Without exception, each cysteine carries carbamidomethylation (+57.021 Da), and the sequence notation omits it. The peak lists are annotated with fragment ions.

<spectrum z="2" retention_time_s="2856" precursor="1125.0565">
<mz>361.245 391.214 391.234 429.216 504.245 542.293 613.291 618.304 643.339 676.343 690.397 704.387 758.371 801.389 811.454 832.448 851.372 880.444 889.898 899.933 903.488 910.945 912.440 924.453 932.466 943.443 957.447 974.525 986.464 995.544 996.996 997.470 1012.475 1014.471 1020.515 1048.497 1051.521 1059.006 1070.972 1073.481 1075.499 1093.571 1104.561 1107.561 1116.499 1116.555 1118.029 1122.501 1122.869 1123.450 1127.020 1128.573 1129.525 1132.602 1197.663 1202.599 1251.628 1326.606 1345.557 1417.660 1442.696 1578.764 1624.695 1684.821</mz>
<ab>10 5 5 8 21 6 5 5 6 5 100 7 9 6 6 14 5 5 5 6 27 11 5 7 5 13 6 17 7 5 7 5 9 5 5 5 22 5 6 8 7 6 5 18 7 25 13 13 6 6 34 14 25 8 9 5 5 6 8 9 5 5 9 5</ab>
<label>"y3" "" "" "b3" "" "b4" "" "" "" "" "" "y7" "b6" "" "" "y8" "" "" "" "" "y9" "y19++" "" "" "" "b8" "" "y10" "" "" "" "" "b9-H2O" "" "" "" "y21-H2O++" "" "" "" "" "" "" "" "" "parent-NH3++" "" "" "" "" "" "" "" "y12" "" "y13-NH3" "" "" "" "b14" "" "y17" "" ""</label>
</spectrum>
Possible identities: {"EWLLESNASSSAAAQNASATIK": 0.99}
Modifications: none
Formula: C95H153N27O36
Theoretical neutral mass: 2248.0972 Da
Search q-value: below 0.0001
Order taken from the database: E1-L3, N7-A8, S11-A12, N16-A19, T20-K22

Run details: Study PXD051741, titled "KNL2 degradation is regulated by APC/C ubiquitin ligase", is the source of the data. Source organism: Arabidopsis thaliana. Sample details: extract: IgG bead affinity purification, in-gel tryptic digest. Protease used: trypsin. These spectra were measured on maXis.